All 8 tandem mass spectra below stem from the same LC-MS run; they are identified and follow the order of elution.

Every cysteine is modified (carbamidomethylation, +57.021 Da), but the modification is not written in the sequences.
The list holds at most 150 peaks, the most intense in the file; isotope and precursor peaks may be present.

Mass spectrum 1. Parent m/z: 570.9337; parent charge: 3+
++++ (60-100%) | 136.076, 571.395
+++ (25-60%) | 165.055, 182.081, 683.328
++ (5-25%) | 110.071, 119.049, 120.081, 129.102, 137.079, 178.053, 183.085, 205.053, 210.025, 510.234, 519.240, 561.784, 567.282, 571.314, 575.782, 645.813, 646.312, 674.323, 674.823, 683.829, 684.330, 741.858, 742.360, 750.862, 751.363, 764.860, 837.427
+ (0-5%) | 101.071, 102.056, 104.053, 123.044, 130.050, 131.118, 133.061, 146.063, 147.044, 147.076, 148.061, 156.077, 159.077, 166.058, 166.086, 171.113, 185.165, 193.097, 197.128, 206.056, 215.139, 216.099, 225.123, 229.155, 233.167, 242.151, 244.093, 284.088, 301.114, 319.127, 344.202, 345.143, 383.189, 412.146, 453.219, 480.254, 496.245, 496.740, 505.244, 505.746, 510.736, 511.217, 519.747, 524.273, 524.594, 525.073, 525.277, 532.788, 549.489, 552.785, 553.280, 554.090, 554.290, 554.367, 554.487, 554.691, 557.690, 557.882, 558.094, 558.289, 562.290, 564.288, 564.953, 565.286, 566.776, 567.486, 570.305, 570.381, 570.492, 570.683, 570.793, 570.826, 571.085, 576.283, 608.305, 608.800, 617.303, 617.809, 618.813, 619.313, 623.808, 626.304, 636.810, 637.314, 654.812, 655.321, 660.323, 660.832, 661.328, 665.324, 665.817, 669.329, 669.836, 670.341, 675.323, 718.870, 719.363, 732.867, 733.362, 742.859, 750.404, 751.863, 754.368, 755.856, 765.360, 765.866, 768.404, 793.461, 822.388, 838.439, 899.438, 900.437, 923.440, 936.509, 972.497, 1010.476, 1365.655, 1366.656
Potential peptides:
- EGDQVSHRGALTGGYY as its M+1 isotope | fairly confident
Measured neutral mass: 1709.779 Da (M+1 peak)
Interpreted peaks: immonium Q = 101.071, a1 = 102.056, immonium H = 110.071, immonium Y = 136.076, immonium Y M+1 = 137.079, a2 = 159.077, y1 = 182.081, y1 M+1 = 183.085, internal-LT-H2O = 197.128, internal-LT = 215.139, internal-TGG = 216.099, internal-GAL = 242.151, internal-DQ = 244.093, b3-H2O = 284.088, internal-GDQ = 301.114, y2 = 345.143, b4-H2O = 412.146, b10-H2O(2+) = 510.234, b10-H2O(2+) M+1 = 510.736, b5-H2O = 511.217, b10(2+) = 519.240, b11-H2O(2+) = 566.776, b11-H2O(2+) M+1 = 567.282, b11(2+) = 575.782, b11(2+) M+1 = 576.283, b12-H2O(2+) = 617.303, b12-H2O(2+) M+1 = 617.809, b12(2+) = 626.304, b13-H2O(2+) = 645.813, b13-H2O(2+) M+1 = 646.312, b13(2+) = 654.812, b14-H2O(2+) = 674.323, b14-H2O(2+) M+1 = 674.823, b14-H2O(2+) M+2 = 675.323, b14(2+) = 683.328, b14(2+) M+1 = 683.829, b14(2+) M+2 = 684.330, b15-H2O(2+) = 755.856, b15(2+) = 764.860, b15(2+) M+1 = 765.360, b15(2+) M+2 = 765.866, b14 = 1365.655, b14 M+1 = 1366.656

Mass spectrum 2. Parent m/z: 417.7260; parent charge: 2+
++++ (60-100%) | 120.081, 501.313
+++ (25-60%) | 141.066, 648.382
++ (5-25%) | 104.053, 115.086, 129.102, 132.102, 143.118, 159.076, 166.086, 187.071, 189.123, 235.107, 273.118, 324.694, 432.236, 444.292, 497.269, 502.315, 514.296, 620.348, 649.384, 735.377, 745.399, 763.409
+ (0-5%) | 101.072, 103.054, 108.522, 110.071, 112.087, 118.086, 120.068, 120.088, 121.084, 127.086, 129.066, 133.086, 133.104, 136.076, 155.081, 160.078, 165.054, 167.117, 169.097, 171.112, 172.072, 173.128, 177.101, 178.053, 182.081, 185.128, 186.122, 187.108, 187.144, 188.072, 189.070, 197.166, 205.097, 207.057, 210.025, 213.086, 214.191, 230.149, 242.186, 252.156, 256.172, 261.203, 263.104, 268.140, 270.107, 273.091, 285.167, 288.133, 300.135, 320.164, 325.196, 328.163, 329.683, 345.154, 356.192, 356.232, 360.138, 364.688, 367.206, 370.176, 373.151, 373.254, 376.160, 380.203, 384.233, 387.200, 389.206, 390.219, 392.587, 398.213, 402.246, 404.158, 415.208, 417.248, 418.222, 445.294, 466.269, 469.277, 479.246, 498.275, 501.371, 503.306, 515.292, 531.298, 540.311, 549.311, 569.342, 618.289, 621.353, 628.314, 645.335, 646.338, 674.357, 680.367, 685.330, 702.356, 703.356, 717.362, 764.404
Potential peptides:
- ADFGARVV | confident
Measured neutral mass: 833.437 Da
Interpreted peaks: internal-GA-CO = 101.072, immonium R-NH3 = 112.087, y1 = 118.086, immonium F = 120.081, immonium F M+1 = 121.084, internal-GA = 129.066, a2 = 159.076, a2 M+1 = 160.078, internal-FG-CO = 177.101, b2 = 187.071, internal-FG = 205.097, internal-DF-CO = 235.107, internal-DF = 263.104, internal-GAR = 285.167, y6(2+) = 324.694, y6(2+) M+1 = 325.196, y3-NH3 = 356.232, b4-H2O = 373.151, y3 = 373.254, internal-GARV = 384.233, internal-FGAR = 432.236, y4 = 444.292, y4 M+1 = 445.294, y5 = 501.313, y5 M+1 = 502.315, y6 = 648.382, y6 M+1 = 649.384, b7 = 717.362, y7-H2O = 745.399, y7 = 763.409

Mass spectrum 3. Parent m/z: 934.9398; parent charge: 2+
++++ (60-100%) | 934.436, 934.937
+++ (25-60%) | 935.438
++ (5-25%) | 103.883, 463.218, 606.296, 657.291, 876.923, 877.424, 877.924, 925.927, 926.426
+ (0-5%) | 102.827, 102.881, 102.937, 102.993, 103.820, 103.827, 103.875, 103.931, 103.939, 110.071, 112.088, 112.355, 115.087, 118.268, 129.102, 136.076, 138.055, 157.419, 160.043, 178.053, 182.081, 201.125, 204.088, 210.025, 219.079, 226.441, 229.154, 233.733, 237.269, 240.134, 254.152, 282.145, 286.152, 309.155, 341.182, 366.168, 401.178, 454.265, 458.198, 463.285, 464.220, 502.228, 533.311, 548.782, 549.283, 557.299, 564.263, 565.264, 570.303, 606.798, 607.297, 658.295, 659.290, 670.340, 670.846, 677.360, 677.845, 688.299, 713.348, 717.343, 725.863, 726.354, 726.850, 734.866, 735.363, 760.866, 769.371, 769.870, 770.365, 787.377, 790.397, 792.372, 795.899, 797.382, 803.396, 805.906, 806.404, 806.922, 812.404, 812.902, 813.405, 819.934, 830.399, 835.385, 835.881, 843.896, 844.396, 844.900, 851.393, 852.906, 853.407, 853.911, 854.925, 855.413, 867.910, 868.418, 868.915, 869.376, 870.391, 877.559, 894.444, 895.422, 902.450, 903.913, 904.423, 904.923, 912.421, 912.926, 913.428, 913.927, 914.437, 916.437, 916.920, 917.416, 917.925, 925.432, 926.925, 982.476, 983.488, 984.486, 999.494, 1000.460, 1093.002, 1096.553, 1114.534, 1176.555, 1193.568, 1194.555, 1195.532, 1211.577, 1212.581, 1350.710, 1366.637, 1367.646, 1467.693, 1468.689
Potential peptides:
- DERTPRLMPDKESMY as its M+1 isotope | confident
Measured neutral mass: 1867.865 Da (M+1 peak)
Interpreted peaks: immonium R-NH3 = 112.088, immonium Y = 136.076, y1 = 182.081, internal-SM = 219.079, internal-ER = 286.152, internal-PDK = 341.182, b3 = 401.178, b4 = 502.228, b9(2+) = 548.782, b9(2+) M+1 = 549.283, b10(2+) = 606.296, b10(2+) M+1 = 606.798, b10(2+) M+2 = 607.297, y5 = 657.291, y5 M+1 = 658.295, b11(2+) = 670.340, b11(2+) M+1 = 670.846, internal-PDKESM = 688.299, b12-H2O(2+) = 725.863, b12-NH3(2+) = 726.354, b12-NH3(2+) M+1 = 726.850, b12(2+) = 734.866, b12(2+) M+1 = 735.363, b13-H2O(2+) = 769.371, b13-NH3(2+) = 769.870, y13-H2O(2+) = 803.396, y13(2+) = 812.404, y13(2+) M+1 = 812.902, y13(2+) M+2 = 813.405, b14-NH3(2+) = 835.385, b14-NH3(2+) M+1 = 835.881, b14(2+) = 843.896, b14(2+) M+1 = 844.396, b14(2+) M+2 = 844.900, y14-H2O(2+) = 867.910, y14-NH3(2+) = 868.418, y14-NH3(2+) M+1 = 868.915, y7 = 869.376, y14(2+) = 876.923, y14(2+) M+1 = 877.424, y14(2+) M+2 = 877.924, p-H2O(2+) = 925.432, p-NH3(2+) = 925.927, p-NH3(2+) M+1 = 926.426, p-NH3(2+) M+2 = 926.925, p(2+) = 934.436, p(2+) M+1 = 934.937, p(2+) M+2 = 935.438, b8-NH3 = 982.476, b8-NH3 M+1 = 983.488, b8-NH3 M+2 = 984.486, b8 = 999.494, b9 = 1096.553, b10-H2O = 1193.568, b10-NH3 = 1194.555, b10 = 1211.577, b10 M+1 = 1212.581, y11 = 1366.637, y11 M+1 = 1367.646, y12 = 1467.693, y12 M+1 = 1468.689

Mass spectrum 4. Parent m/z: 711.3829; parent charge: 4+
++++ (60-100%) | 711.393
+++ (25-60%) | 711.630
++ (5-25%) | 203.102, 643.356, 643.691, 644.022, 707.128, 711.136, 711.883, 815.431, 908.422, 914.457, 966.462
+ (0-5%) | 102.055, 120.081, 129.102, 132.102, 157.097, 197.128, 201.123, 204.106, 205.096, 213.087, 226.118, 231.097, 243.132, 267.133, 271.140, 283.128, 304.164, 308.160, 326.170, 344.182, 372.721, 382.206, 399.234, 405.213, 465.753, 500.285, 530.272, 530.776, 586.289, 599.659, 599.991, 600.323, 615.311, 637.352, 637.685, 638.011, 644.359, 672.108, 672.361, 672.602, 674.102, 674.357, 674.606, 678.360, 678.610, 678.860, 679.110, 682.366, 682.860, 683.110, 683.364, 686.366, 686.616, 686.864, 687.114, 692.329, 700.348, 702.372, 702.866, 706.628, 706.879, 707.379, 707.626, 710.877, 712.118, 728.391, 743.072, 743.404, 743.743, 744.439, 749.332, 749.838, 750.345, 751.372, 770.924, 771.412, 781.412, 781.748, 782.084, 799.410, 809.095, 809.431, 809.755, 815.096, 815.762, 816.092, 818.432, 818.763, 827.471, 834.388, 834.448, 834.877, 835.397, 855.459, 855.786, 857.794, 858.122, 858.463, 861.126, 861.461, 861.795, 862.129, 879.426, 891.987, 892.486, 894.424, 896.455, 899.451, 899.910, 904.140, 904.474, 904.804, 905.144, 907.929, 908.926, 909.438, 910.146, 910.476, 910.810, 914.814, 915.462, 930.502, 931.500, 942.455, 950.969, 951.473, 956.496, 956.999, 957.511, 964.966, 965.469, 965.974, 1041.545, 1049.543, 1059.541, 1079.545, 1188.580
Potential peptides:
- VGNKTDLADKRQITIEEGEQRAKEL as its M+1 isotope | confident
Measured neutral mass: 2841.502 Da (M+1 peak)
Interpreted peaks: immonium E = 102.055, a2 = 129.102, y1 = 132.102, b2 = 157.097, y2-H2O = 243.132, b3 = 271.140, b6(2+) = 308.160, internal-TIE-H2O = 326.170, internal-TIE = 344.182, y6(2+) = 372.721, b4-NH3 = 382.206, b4 = 399.234, y8(2+) = 465.753, b5 = 500.285, y9(2+) = 530.272, y9(2+) M+1 = 530.776, y10-NH3(2+) = 586.289, b6 = 615.311, b17(3+) = 638.011, y16(3+) = 643.356, y16(3+) M+1 = 643.691, y16(3+) M+2 = 644.022, y16(3+) M+3 = 644.359, y23(4+) = 672.108, y23(4+) M+1 = 672.361, y24(4+) = 686.366, y24(4+) M+1 = 686.616, y24(4+) M+2 = 686.864, y24(4+) M+3 = 687.114, p-H2O(4+) = 706.628, p-NH3(4+) = 706.879, p-NH3(4+) M+1 = 707.128, p-NH3(4+) M+2 = 707.379, p-NH3(4+) M+3 = 707.626, p(4+) = 711.136, p(4+) M+1 = 711.393, b7 = 728.391, y19(3+) = 743.072, y19(3+) M+1 = 743.404, y19(3+) M+2 = 743.743, y6 = 744.439, b14(2+) = 770.924, y20(3+) = 781.412, y20(3+) M+1 = 781.748, y20(3+) M+2 = 782.084, y21(3+) = 815.096, y21(3+) M+1 = 815.431, y21(3+) M+2 = 815.762, y21(3+) M+3 = 816.092, b22(3+) = 818.432, b22(3+) M+1 = 818.763, b15(2+) = 827.471, y7-H2O = 855.459, y22(3+) = 857.794, y22(3+) M+1 = 858.122, y22(3+) M+2 = 858.463, b23(3+) = 861.126, b23(3+) M+1 = 861.461, b23(3+) M+2 = 861.795, b23(3+) M+3 = 862.129, b16(2+) = 891.987, b16(2+) M+1 = 892.486, b9-H2O = 896.455, b24(3+) = 904.140, b24(3+) M+1 = 904.474, b24(3+) M+2 = 904.804, b24(3+) M+3 = 905.144, b9 = 914.457, y24(3+) = 914.814, b9 M+1 = 915.462, y8 = 930.502, y8 M+1 = 931.500, b19(2+) = 1049.543, y9 = 1059.541, y10 = 1188.580

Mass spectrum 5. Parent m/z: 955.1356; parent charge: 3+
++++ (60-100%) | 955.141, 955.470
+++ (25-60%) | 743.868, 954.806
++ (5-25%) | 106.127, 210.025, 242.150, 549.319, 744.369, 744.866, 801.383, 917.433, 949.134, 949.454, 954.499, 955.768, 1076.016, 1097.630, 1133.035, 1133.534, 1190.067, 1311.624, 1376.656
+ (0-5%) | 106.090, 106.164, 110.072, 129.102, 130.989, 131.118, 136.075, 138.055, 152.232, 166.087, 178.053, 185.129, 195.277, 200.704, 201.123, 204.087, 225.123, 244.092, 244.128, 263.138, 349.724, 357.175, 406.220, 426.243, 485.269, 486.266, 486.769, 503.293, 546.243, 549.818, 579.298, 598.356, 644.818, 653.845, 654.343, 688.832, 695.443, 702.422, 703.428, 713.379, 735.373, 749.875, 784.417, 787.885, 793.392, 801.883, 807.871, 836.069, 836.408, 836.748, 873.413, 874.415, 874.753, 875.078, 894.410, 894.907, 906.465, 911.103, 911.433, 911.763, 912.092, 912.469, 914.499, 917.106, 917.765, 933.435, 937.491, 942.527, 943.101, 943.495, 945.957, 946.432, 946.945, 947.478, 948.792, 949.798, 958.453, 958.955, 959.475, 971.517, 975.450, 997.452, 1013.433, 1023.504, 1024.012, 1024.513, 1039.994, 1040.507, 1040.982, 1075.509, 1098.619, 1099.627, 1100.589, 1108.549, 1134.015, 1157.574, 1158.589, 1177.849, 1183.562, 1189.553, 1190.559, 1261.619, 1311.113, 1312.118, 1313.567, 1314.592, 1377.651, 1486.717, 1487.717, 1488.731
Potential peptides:
- IQDKLDAYKADDPTMGEGPDKARSQL as its M+1 isotope | confident
Measured neutral mass: 2862.385 Da (M+1 peak)
Interpreted peaks: immonium Y = 136.075, b2-NH3 = 225.123, b2 = 242.150, internal-QD = 244.092, internal-DK = 244.128, b3 = 357.175, b4 = 485.269, y9(2+) = 486.266, y9(2+) M+1 = 486.769, y4 = 503.293, y11(2+) = 579.298, b5 = 598.356, y12(2+) = 644.818, b12(2+) = 688.832, y6 = 702.422, y6 M+1 = 703.428, b6 = 713.379, y14(2+) = 743.868, y14(2+) M+1 = 744.369, y14(2+) M+2 = 744.866, b7 = 784.417, b14(2+) = 787.885, y15(2+) = 801.383, y15(2+) M+1 = 801.883, b16-NH3(2+) = 873.413, y24(3+) = 874.415, y24(3+) M+1 = 874.753, y17(2+) = 894.410, y17(2+) M+1 = 894.907, y8 = 914.499, y25(3+) = 917.106, y25(3+) M+1 = 917.433, y25(3+) M+2 = 917.765, b17(2+) = 946.432, b8 = 947.478, p-H2O(3+) = 948.792, p-NH3(3+) = 949.134, y18-H2O(2+) = 949.454, y18(2+) = 958.453, y18(2+) M+1 = 958.955, y9 = 971.517, y19(2+) = 1039.994, y20(2+) = 1075.509, y20(2+) M+1 = 1076.016, y10 = 1100.589, y21(2+) = 1133.035, y21(2+) M+1 = 1133.534, y11 = 1157.574, y22(2+) = 1189.553, b11 = 1261.619, y24(2+) = 1311.113, y24(2+) M+1 = 1311.624, y24(2+) M+2 = 1312.118, b12 = 1376.656, b12 M+1 = 1377.651, y14 = 1486.717, y14 M+1 = 1487.717, y14 M+2 = 1488.731

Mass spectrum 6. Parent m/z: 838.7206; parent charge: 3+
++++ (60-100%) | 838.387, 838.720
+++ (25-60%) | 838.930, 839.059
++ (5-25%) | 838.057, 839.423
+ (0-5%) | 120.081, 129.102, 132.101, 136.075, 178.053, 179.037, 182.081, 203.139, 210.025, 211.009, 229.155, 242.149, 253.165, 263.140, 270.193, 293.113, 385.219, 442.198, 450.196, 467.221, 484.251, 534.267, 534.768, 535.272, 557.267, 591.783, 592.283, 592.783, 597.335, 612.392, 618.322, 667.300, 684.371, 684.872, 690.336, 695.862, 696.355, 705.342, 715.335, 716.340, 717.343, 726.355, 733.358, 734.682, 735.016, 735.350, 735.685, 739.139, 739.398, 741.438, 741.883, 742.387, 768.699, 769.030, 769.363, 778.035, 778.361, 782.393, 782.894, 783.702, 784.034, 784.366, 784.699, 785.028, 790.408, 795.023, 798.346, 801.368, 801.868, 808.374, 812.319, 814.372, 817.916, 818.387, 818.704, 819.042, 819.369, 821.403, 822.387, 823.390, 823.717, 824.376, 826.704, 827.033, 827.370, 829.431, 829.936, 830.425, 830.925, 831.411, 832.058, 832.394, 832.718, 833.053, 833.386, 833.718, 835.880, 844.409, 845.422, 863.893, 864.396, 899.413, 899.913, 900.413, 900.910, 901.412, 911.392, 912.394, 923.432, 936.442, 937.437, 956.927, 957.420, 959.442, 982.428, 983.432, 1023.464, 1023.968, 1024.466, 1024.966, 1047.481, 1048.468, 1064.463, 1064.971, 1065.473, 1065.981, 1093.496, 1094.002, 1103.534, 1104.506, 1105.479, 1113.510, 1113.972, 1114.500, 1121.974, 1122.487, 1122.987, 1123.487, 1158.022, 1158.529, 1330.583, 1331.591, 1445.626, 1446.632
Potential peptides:
- LRDSQDAGGFGPEDRLMAEREY as its M+2 isotope | confident
Measured neutral mass: 2513.140 Da (M+2 peak)
Interpreted peaks: immonium F = 120.081, immonium Y = 136.075, y1 = 182.081, b2-NH3 = 253.165, b2 = 270.193, y2-H2O = 293.113, b3 = 385.219, b9-NH3(2+) = 442.198, y3-NH3 = 450.196, y3 = 467.221, y8(2+) = 534.267, y8(2+) M+1 = 534.768, y8(2+) M+2 = 535.272, y9(2+) = 591.783, y9(2+) M+1 = 592.283, y9(2+) M+2 = 592.783, y5 = 667.300, b6 = 715.335, b6 M+1 = 716.340, b6 M+2 = 717.343, y6 = 798.346, b15(2+) = 801.368, b15(2+) M+1 = 801.868, p-H2O(3+) = 832.058, p-H2O(3+) M+1 = 832.394, p(3+) = 838.057, p(3+) M+1 = 838.387, p(3+) M+2 = 838.720, p(3+) M+3 = 839.059, y15(2+) = 863.893, y15(2+) M+1 = 864.396, y16(2+) = 899.413, y16(2+) M+1 = 899.913, y16(2+) M+2 = 900.413, y16(2+) M+3 = 900.910, b17(2+) = 923.432, y17(2+) = 956.927, y17(2+) M+1 = 957.420, b19(2+) = 1023.464, b19(2+) M+1 = 1023.968, b19(2+) M+2 = 1024.466, b19(2+) M+3 = 1024.966, b10 = 1047.481, y19(2+) = 1064.463, y19(2+) M+1 = 1064.971, y19(2+) M+2 = 1065.473, y19(2+) M+3 = 1065.981, b11 = 1104.506, y20(2+) = 1121.974, b13 = 1330.583, b13 M+1 = 1331.591, b14 = 1445.626, b14 M+1 = 1446.632

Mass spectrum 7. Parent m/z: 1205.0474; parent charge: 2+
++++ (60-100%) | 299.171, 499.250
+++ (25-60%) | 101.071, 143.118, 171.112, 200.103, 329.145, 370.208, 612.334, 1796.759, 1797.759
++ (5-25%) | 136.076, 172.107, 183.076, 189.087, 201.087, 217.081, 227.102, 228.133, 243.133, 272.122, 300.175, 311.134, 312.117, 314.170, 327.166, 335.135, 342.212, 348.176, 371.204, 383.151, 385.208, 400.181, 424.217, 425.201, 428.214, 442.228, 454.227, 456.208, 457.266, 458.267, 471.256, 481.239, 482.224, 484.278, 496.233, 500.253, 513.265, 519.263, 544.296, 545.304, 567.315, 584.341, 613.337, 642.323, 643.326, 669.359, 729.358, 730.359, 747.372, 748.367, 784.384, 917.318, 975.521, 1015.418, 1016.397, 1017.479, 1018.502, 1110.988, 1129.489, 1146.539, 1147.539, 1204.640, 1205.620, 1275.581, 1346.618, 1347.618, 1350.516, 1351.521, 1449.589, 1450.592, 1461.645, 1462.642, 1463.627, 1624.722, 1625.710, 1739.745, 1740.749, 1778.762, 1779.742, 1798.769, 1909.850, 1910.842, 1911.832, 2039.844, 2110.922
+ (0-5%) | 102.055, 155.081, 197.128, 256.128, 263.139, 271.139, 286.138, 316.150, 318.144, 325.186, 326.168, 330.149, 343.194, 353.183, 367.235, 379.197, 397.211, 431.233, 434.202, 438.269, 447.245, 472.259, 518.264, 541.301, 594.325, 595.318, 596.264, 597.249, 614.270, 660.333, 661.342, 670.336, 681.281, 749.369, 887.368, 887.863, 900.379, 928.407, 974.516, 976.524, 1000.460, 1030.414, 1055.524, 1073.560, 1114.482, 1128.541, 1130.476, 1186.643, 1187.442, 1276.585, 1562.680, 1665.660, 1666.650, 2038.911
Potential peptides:
- AVQAELGDYDAEEHVGNYVSEL as its M+1 isotope | confident
Measured neutral mass: 2408.080 Da (M+1 peak)
Interpreted peaks: immonium Q = 101.071, immonium E = 102.055, immonium Y = 136.076, a2 = 143.118, b2 = 171.112, internal-QA-CO = 172.107, internal-AE-H2O = 183.076, internal-SE-CO = 189.087, internal-QA = 200.103, internal-AE = 201.087, internal-SE = 217.081, internal-VQ = 228.133, y2-H2O = 243.133, internal-YV = 263.139, internal-VGN = 271.139, internal-LGD = 286.138, b3 = 299.171, b3 M+1 = 300.175, internal-QAE-H2O = 311.134, internal-AEL = 314.170, internal-VSE = 316.150, internal-QAE = 329.145, internal-QAE M+1 = 330.149, internal-GNY = 335.135, a4 = 342.212, y3 = 348.176, b4-NH3 = 353.183, b4 = 370.208, internal-VQAE = 428.214, internal-VGNY = 434.202, internal-QAEL = 442.228, y4 = 447.245, a5 = 471.256, a5 M+1 = 472.259, b5-H2O = 481.239, b5-NH3 = 482.224, b5 = 499.250, b5 M+1 = 500.253, a6 = 584.341, b6-H2O = 594.325, b6 = 612.334, b6 M+1 = 613.337, b7 = 669.359, b8 = 784.384, y20-NH3(2+) = 1110.988, y10-H2O = 1128.541, b21-NH3(2+) = 1130.476, y10 = 1146.539, y10 M+1 = 1147.539, y11 = 1275.581, y11 M+1 = 1276.585, y12 = 1346.618, y12 M+1 = 1347.618, y13 = 1461.645, y13 M+1 = 1462.642, y14 = 1624.722, y15 = 1739.745, y15 M+1 = 1740.749, y16-H2O = 1778.762, y16-NH3 = 1779.742, y16 = 1796.759, y16 M+1 = 1797.759, y16 M+2 = 1798.769, y17 = 1909.850, y17 M+1 = 1910.842, y17 M+2 = 1911.832

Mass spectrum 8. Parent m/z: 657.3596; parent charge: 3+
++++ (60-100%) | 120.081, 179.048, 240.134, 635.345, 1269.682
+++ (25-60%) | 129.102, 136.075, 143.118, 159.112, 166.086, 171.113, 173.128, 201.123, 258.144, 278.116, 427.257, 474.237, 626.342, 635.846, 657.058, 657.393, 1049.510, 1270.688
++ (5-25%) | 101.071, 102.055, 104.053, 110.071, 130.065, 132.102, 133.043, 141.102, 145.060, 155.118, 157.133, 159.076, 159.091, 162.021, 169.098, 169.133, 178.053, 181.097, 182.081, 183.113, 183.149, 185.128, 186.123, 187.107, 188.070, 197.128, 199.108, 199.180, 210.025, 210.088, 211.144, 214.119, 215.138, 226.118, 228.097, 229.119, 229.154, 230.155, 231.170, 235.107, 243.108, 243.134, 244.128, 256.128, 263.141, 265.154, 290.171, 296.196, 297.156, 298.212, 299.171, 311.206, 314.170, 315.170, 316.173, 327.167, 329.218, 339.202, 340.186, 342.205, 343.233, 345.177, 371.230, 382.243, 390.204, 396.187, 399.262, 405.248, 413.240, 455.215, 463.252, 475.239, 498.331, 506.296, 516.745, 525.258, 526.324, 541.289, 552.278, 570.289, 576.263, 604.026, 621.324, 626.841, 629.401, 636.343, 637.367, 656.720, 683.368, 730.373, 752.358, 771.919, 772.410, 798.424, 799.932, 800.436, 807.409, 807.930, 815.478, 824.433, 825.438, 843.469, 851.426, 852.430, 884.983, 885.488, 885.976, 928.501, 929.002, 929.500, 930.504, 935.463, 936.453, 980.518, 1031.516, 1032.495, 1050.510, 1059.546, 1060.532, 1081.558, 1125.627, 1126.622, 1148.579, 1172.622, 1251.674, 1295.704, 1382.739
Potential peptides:
- IGSVASSVPLEDFKIHTGL | fairly confident
Measured neutral mass: 1969.057 Da
Interpreted peaks: immonium E = 102.055, immonium H = 110.071, immonium F = 120.081, y1 = 132.102, a2 = 143.118, b2 = 171.113, y4(2+) = 214.119, internal-GSV-H2O = 226.118, b3-H2O = 240.134, internal-GSV = 244.128, b3 = 258.144, y3 = 290.171, b4-H2O = 339.202, internal-PLE = 340.186, internal-SVAS = 345.177, internal-PLED = 455.215, y11-H2O(2+) = 626.342, y11-H2O(2+) M+1 = 626.841, y11(2+) = 635.345, y11(2+) M+1 = 635.846, y11(2+) M+2 = 636.343, b8-H2O = 683.368, internal-PLEDFK = 730.373, y14(2+) = 771.919, y7 = 815.478, y9 = 1059.546, y10 = 1172.622, y11-H2O = 1251.674, y11 = 1269.682, y11 M+1 = 1270.688

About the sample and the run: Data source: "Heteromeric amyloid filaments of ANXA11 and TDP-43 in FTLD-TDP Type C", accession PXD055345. The biological source of the sample is Homo sapiens. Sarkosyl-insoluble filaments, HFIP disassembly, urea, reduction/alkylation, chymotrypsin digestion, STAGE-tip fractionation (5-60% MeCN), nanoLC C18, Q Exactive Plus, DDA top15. Conditions of this sample: material: prefrontal cortex, sarkosyl-insoluble filament extract; clinical group: FTLD-TDP type C; extract: sarkosyl-insoluble, chymotrypsin digest; fraction: 2. The digestion used chymotrypsin. Instrument = Q Exactive Plus; fragmentation = HCD.